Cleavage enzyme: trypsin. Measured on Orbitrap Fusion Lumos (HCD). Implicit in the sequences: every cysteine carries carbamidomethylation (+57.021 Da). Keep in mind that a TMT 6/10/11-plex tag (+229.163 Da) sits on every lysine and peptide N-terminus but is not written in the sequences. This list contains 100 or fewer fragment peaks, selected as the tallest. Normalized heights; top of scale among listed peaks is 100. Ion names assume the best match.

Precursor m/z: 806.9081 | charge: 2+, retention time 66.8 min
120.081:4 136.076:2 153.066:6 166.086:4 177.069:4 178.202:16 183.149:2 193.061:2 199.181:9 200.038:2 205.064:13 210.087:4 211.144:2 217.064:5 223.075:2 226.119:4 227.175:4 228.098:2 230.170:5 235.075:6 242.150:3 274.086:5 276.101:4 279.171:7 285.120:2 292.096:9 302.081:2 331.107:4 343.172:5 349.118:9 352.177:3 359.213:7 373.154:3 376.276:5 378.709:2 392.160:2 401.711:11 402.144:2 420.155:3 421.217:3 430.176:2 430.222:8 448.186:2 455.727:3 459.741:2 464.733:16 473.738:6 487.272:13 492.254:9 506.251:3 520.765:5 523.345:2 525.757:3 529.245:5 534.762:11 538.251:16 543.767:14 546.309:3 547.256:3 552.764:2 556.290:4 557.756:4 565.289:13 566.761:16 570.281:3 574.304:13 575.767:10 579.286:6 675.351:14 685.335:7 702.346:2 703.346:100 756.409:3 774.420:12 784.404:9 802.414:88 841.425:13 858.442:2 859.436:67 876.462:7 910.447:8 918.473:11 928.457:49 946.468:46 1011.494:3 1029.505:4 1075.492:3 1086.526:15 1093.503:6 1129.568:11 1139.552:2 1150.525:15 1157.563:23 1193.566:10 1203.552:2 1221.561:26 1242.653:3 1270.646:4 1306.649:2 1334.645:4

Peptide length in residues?
It has 13 residues.

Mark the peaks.
y1 +F = 166.086; y2 +L = 279.171; b1 +E = 359.213; b2 +Q = 487.272; b3 +S = 574.304; b4 +E = 703.346; b5 +V = 802.414; b6 +G = 859.436; b7 +S = 946.468; b8 +M(+15.99) = 1093.503; b9 +G = 1150.525; b10 +A = 1221.561; b11 +L = 1334.645; b3-H2O = 556.290; b4-H2O = 685.335; b5-H2O = 784.404; b6-H2O = 841.425; b7-H2O = 928.457; b8-CH4SO = 1029.505; b8-H2O = 1075.492; b9-CH4SO = 1086.526; b10-CH4SO = 1157.563; b10-H2O = 1203.552; b11-CH4SO = 1270.646; a3 = 546.309; a4 = 675.351; a5 = 774.420; a7 = 918.473; a10 = 1193.566; a11 = 1306.649; internal M(+15.99)G-CO = 177.069; internal LL-CO = 199.181; internal M(+15.99)G = 205.064; internal SM(+15.99)-H2O = 217.064; internal LL = 227.175; internal SM(+15.99) = 235.075; internal GAL = 242.150; internal GSM(+15.99)-H2O = 274.086; internal M(+15.99)GA = 276.101; internal GSM(+15.99) = 292.096; internal GSM(+15.99)G = 349.118; immonium F = 120.081; cleaved tag = 230.170

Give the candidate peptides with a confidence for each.
EQSEVGSM(+15.99)GALLF
Conf.: 0.99

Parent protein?
Protein transport protein Sec61 subunit alpha isoform 1 (Sec61a1, P61620), residues 464 to 476.

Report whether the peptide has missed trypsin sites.
There are none.

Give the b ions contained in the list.
b1, b2, b3, b4, b5, b6, b7, b8, b9, b10 and b11.